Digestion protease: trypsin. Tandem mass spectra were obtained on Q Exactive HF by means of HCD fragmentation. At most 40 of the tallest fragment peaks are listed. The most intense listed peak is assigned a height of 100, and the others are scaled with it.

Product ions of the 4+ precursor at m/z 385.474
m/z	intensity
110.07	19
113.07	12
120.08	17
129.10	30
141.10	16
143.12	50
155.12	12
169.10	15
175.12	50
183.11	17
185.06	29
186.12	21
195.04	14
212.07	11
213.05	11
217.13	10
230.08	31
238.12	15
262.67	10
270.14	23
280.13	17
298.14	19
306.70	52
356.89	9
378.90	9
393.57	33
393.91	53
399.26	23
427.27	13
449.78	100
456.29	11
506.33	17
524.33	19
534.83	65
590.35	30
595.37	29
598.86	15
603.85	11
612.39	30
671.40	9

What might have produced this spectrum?
DNIQGITK(+57.02)PAIRR (confidence 90%)

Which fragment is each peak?
internal-PA-28: 141.10
internal-PA: 169.10
y1: 175.12
b2-18: 212.07
b2-17: 213.05
b2: 230.08
y5^2: 306.70
y9^3: 356.89
y6^2: 399.26
y3-17: 427.27
y7^2: 449.78
y8^2: 506.33
y9^2: 534.83
y10-17^2: 590.35
y5-17: 595.37
y10^2: 598.86
y5: 612.39

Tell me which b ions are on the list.
b2.